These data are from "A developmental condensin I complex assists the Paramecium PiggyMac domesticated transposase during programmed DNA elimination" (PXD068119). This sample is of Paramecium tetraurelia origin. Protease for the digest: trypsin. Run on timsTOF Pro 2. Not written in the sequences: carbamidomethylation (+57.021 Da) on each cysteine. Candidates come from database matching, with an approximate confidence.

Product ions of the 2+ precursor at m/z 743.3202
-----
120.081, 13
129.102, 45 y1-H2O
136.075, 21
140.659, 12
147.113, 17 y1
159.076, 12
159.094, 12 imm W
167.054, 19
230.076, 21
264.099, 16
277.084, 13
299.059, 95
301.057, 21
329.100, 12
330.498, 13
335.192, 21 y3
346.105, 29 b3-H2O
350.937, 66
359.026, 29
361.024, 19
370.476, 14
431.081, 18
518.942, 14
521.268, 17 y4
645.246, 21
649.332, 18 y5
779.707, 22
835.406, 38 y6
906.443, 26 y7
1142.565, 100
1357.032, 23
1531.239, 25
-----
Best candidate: ESM[Oxidation]ESAWQWSTK (confidence 0.99)
Modified residues: oxidation on M3
Molecular formula: C64H92N16O23S
Theoretical neutral mass: 1484.6242 Da
Precursor error: +1.1 ppm
Matched intensity: 27%
Precursor neutral mass: 1484.626 Da
Residues whose order the peaks leave open: E1-S5, S10-T11